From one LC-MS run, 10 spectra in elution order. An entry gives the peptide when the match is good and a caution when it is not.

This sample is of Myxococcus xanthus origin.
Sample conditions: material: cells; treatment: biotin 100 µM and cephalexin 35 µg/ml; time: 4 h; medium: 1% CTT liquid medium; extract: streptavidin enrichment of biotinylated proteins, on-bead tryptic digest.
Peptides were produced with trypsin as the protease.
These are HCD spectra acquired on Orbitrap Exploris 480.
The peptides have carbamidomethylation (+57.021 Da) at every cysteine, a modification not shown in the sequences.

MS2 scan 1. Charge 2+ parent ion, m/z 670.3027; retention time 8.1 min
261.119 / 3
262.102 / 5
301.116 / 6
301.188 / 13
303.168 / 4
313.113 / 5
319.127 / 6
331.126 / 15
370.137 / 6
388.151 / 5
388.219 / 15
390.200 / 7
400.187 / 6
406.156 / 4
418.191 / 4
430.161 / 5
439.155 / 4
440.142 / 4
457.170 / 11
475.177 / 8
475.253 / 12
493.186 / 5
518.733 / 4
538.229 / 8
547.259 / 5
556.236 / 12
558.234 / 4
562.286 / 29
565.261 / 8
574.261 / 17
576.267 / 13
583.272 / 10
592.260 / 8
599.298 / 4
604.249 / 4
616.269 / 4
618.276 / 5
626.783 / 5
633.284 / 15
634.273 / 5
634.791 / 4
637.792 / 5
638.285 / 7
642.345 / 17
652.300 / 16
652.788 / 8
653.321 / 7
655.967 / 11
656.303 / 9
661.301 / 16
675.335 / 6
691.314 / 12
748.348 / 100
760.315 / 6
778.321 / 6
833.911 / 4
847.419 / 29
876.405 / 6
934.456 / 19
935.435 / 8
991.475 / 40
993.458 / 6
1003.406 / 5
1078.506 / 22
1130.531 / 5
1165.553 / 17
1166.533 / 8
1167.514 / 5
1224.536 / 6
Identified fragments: -
Proposed peptides: none found

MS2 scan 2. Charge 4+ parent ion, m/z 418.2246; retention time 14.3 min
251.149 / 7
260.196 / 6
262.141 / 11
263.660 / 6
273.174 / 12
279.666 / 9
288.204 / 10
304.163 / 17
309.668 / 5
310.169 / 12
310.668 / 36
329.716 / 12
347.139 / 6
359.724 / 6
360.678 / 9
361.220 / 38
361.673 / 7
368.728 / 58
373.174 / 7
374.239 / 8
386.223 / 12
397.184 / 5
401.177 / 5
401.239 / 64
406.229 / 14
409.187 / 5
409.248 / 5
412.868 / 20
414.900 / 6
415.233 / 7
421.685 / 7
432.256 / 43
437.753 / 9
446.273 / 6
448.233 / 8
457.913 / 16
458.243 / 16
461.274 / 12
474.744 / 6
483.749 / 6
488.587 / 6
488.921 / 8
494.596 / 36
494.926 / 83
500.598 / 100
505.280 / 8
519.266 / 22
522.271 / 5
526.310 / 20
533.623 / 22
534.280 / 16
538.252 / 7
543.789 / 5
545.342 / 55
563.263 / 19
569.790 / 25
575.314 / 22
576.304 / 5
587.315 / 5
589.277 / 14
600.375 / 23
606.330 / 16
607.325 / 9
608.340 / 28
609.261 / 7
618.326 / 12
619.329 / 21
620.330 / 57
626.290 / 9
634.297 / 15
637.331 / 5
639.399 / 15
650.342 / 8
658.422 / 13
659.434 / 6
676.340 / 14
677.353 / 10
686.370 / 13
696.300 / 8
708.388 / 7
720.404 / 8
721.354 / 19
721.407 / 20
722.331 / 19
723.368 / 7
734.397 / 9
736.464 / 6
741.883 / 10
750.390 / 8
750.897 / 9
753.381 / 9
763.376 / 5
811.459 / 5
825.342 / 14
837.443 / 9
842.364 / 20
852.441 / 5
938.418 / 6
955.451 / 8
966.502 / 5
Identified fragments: y4^2+ at 273.174 | y2 at 304.163 | y5^2+ at 329.716 | y10^3+ at 414.900 | y3-NH3 at 415.233 | y3 at 432.256 | y7^2+ at 437.753 | y11^3+ at 457.913 | y11^3+ iso1 at 458.243 | y12^3+ at 500.598 | y13^3+ at 533.623 | y9^2+ at 543.789 | y4 at 545.342 | y5 at 658.422 | y11-H2O^2+ at 677.353 | y11^2+ at 686.370 | y12-NH3^2+ at 741.883 | y12^2+ at 750.390 | y12^2+ iso1 at 750.897
Proposed peptides: {"AVQERPDSELLKER": "high, 90%"}
Bond coverage: 10 of 13
Stretches of unproven order: P6-D7, S8-E9, E13-R14

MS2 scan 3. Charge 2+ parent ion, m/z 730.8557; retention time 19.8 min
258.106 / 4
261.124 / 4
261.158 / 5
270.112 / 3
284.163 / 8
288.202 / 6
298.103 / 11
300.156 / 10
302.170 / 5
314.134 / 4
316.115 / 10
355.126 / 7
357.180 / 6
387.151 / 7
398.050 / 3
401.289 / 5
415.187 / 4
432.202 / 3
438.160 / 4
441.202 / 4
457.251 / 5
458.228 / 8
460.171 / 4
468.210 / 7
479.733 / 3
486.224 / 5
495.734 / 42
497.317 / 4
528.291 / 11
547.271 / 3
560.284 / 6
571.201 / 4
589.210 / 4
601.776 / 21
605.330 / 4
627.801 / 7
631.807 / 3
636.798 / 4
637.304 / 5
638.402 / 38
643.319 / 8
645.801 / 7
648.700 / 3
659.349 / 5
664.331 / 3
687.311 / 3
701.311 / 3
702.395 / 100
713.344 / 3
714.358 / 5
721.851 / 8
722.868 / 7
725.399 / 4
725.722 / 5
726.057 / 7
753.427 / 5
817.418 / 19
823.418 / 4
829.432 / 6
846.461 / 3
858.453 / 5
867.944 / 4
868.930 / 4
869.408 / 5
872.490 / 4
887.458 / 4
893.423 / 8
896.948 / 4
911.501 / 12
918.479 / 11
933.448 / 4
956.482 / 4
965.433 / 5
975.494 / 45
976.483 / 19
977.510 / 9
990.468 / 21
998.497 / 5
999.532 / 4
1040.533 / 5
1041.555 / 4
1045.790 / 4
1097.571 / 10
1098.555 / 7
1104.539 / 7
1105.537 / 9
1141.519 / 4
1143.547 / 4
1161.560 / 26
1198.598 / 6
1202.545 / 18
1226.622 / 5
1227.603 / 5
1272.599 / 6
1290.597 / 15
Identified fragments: int. DPG at 270.112 | y2 at 288.202 | int. EGE-H2O at 298.103 | b3 at 300.156 | int. TDP at 314.134 | int. EGE at 316.115 | b4 at 357.180 | y3 at 401.289 | a5 at 458.228 | b5-H2O at 468.210 | y9-NH3^2+ at 479.733 | b5 at 486.224 | y12-H2O^2+ at 636.798 | y12-H2O^2+ iso1 at 637.304 | y6-CH4SO at 638.402 | y12^2+ at 645.801 | y6 at 702.395 | precursor-H2O^2+ at 721.851 | y7-CH4SO at 753.427 | y7 at 817.418 | y9-CH4SO at 911.501 | y8 at 918.479 | y9 at 975.494 | y10-CH4SO at 1040.533 | y10 at 1104.539 | y10 iso1 at 1105.537 | y11-H2O at 1143.547 | y11 at 1161.560 | y12-H2O at 1272.599 | y12 at 1290.597
Proposed peptides: {"AVEGEGTDPGM[Oxidation]LLR": "very high, 98%"}
Bond coverage: 9 of 13
Stretches of unproven order: A1-V2, P9-M11, L13-R14

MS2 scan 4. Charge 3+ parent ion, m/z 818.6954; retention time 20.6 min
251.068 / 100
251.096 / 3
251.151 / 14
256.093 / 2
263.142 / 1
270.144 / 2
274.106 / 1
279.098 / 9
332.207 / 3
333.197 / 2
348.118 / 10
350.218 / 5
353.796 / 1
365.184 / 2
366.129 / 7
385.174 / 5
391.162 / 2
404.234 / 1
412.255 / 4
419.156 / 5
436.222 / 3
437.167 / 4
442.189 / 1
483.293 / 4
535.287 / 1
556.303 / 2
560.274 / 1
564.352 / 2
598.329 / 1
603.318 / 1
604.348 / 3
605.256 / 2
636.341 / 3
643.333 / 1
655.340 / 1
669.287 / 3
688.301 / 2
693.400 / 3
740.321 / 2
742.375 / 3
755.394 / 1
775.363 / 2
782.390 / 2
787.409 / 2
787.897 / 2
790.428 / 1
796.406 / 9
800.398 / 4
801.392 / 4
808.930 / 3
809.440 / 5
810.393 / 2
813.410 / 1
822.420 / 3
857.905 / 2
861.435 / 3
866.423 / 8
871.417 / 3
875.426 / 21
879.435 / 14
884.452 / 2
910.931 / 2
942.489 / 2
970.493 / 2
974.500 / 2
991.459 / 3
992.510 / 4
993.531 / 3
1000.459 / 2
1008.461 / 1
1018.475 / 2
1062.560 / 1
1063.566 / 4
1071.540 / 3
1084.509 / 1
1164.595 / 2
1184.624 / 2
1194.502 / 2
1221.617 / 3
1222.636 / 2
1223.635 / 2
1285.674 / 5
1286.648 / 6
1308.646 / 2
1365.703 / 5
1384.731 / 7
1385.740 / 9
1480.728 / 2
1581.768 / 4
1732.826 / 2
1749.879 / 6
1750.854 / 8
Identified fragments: -
Proposed peptides: none found
A peptide near this m/z would explain some peaks: HLVTLETVSGDAPAPK [z=2] - b2 at 251.151 | b3 at 350.218 | y4 at 412.255 | y5 at 483.293 | b5 at 564.352 | y7 at 655.340 | y8 at 742.375 | y10 at 942.489 | y14 at 1384.731

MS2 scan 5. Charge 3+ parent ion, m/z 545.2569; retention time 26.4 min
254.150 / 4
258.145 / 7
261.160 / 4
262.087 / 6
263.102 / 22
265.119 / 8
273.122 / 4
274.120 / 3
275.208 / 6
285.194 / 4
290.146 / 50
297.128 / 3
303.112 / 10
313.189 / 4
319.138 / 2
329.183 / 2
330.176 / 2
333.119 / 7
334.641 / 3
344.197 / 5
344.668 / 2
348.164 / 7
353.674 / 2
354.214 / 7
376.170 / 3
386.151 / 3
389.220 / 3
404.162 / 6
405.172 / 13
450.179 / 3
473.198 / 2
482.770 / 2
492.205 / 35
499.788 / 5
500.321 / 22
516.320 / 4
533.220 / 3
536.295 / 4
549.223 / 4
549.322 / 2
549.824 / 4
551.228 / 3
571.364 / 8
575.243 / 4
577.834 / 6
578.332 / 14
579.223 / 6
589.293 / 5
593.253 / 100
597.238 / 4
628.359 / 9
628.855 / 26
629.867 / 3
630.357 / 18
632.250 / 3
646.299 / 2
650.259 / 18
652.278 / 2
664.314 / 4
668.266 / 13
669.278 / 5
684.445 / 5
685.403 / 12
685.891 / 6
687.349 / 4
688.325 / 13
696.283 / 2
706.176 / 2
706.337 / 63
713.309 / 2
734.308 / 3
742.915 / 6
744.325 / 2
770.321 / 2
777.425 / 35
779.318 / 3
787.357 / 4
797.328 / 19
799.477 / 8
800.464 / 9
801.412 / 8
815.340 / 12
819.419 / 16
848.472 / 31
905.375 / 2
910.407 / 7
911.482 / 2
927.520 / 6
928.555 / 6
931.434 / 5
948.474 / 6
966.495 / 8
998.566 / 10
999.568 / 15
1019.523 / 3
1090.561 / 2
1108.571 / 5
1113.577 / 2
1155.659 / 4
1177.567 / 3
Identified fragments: int. FL at 261.160 | int. TC at 262.087 | b2 at 265.119 | y2-NH3 at 273.122 | y2 at 290.146 | y5^2+ at 297.128 | int. CAA at 303.112 | y6-H2O^2+ at 344.668 | y6^2+ at 353.674 | int. TCAA at 404.162 | y3 at 405.172 | int. CAAF at 450.179 | y4 at 492.205 | y5-H2O at 575.243 | b5-H2O at 579.223 | y5 at 593.253 | b5 at 597.238 | b6-H2O at 650.259 | b6 at 668.266 | y6-H2O at 688.325 | y6 at 706.337 | b7-H2O at 797.328 | y7-H2O at 801.412 | b7 at 815.340 | y7 at 819.419 | b8-H2O at 910.407 | y8-H2O at 948.474 | y8 at 966.495 | y9-H2O at 1019.523 | y10-H2O at 1090.561 | y10 at 1108.571
Proposed peptides: {"TYTCAAFLLTSDDR": "very high, 99%"}
Bond coverage: 10 of 13
Stretches of unproven order: T1-Y2, T3-C4, D13-R14

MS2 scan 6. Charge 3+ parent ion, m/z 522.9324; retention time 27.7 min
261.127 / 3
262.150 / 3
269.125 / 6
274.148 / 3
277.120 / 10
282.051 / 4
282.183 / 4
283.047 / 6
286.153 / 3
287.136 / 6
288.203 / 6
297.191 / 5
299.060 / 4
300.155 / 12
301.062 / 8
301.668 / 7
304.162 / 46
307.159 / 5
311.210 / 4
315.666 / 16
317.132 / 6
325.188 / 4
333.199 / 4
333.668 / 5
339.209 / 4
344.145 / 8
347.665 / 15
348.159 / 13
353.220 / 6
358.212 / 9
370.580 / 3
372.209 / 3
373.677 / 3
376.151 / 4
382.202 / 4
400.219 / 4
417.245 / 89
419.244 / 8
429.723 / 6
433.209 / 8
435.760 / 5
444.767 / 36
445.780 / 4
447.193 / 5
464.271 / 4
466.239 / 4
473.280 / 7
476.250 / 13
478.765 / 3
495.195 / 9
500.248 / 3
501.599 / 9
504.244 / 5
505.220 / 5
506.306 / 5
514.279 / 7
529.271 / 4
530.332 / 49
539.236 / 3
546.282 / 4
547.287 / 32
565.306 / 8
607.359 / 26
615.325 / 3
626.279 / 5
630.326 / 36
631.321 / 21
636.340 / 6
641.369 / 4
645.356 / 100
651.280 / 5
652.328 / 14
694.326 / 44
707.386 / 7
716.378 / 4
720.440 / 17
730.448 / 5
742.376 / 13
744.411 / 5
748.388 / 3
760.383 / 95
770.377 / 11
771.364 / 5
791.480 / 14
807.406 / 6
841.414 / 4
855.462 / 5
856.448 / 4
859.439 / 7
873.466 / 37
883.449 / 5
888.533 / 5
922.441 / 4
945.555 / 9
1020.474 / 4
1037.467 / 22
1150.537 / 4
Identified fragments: int. M[Oxidation]I at 261.127 | b5^2+ at 274.148 | int. FE at 277.120 | y2-H2O at 286.153 | y2-NH3 at 287.136 | y2 at 304.162 | int. IDD at 344.145 | b6^2+ at 347.665 | int. M[Oxidation]ID at 376.151 | y3-NH3 at 400.219 | y3 at 417.245 | int. AM[Oxidation]ID at 447.193 | b4 at 476.250 | precursor-CH4SO^3+ at 501.599 | b5-H2O at 529.271 | y4 at 530.332 | y9^2+ at 546.282 | b5 at 547.287 | b6-CH4SO at 630.326 | y5 at 645.356 | b6 at 694.326 | y6-H2O at 742.376 | y6 at 760.383 | b7 at 807.406 | y7-H2O at 855.462 | y7-NH3 at 856.448 | y7 at 873.466 | b8 at 922.441 | b9 at 1037.467 | b10 at 1150.537
Proposed peptides: {"AKFEAM[Oxidation]IDDLIER": "very high, 99%"}
Bond coverage: 8 of 12
Stretches of unproven order: A1-E4, E12-R13

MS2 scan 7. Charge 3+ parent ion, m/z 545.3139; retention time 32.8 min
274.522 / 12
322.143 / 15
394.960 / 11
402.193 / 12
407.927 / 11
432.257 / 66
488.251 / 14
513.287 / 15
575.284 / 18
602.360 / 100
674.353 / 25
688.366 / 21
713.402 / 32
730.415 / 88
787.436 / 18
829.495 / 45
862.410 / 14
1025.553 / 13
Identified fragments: b3 at 322.143 | y4 at 432.257 | b5-H2O at 488.251 | y6 at 602.360 | b7-H2O at 688.366 | y7-NH3 at 713.402 | y7 at 730.415 | b8-H2O at 787.436 | y8 at 829.495
Proposed peptides: {"YGTIALSVVQGIGISR": "high, 90%"}
Bond coverage: 5 of 15
Stretches of unproven order: Y1-T3, I4-V8, G11-I12, G13-R16

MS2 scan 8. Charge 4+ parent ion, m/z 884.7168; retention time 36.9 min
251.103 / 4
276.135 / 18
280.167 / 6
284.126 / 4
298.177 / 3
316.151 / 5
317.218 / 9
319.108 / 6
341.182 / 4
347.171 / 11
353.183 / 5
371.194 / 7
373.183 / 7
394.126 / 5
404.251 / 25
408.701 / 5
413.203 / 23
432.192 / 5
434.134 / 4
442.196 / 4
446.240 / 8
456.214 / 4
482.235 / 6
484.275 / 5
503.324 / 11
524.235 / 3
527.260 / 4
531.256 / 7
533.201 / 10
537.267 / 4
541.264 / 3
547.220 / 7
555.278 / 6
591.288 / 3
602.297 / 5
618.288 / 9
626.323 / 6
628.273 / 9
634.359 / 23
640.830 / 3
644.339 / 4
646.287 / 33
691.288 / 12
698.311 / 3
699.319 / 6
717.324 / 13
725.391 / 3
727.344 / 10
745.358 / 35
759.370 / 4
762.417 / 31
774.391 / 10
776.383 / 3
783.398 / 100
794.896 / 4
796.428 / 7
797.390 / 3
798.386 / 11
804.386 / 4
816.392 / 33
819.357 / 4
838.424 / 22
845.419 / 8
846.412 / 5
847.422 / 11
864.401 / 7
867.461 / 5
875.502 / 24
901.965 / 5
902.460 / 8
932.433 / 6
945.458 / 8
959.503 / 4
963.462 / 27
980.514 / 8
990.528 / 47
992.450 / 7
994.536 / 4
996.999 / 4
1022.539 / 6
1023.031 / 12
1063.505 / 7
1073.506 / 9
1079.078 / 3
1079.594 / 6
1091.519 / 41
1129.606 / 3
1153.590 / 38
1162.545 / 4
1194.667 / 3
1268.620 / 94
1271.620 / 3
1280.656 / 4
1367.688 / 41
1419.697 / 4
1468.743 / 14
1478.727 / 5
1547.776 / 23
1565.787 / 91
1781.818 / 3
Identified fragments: y3-H2O at 341.182 | b3-H2O at 353.183 | b3 at 371.194 | b4 at 484.275 | y13^2+ at 794.896 | b7 at 838.424 | y14^2+ at 845.419 | y15^2+ at 901.965 | y15^2+ iso1 at 902.460 | y18^2+ at 1022.539 | y19^2+ at 1079.078 | b12 at 1280.656
Proposed peptides: {"ELQLPEQASQGVVLGALLTTRPQVM[Oxidation]ECLVDPK": "high, 90%"}
Bond coverage: 9 of 31
Stretches of unproven order: E1-Q3, P5-Q7, A8-V12, G15-L17, T20-K32

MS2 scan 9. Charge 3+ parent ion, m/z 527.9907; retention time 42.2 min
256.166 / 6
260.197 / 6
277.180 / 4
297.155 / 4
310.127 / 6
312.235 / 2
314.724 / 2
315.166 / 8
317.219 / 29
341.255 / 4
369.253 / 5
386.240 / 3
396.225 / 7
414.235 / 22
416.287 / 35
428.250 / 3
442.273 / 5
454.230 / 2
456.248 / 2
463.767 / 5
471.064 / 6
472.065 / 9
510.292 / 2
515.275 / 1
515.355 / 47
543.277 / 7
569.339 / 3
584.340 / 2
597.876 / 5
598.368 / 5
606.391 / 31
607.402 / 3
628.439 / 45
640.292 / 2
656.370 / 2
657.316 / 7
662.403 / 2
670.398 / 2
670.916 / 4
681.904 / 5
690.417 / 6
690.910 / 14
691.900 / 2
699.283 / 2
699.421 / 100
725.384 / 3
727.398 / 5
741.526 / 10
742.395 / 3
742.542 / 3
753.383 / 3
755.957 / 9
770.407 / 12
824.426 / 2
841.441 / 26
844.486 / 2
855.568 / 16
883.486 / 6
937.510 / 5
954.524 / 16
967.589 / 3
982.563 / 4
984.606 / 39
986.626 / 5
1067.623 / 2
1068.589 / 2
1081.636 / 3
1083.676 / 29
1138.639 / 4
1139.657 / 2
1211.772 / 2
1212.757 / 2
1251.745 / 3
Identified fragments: int. VVG at 256.166 | y2 at 260.197 | int. GEK-H2O at 297.155 | y6^2+ at 314.724 | int. GEK at 315.166 | y3 at 317.219 | int. GEKV at 414.235 | y4 at 416.287 | int. IGEK at 428.250 | int. VENL at 456.248 | y5 at 515.355 | y11-NH3^2+ at 597.876 | y11^2+ at 606.391 | y6 at 628.439 | y12-NH3^2+ at 662.403 | y12^2+ at 670.916 | y13-H2O^2+ at 690.417 | y13-NH3^2+ at 690.910 | y13^2+ at 699.421 | b7 at 727.398 | y7 at 741.526 | y14^2+ at 755.957 | b8 at 841.441 | y8 at 855.568 | b9 at 954.524 | y9-NH3 at 967.589 | y9 at 984.606 | y10 at 1083.676 | y11 at 1211.772
Proposed peptides: {"AIGEKVENLLVVGIK": "very high, 99%"}
Bond coverage: 13 of 14
Stretches of unproven order: I14-K15

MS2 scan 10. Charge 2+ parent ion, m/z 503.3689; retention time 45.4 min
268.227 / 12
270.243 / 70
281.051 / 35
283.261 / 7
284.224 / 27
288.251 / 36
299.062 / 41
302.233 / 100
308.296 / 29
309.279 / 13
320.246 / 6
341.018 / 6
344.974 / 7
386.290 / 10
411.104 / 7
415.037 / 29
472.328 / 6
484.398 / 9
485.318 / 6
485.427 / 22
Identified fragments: -
Proposed peptides: no peptide assigned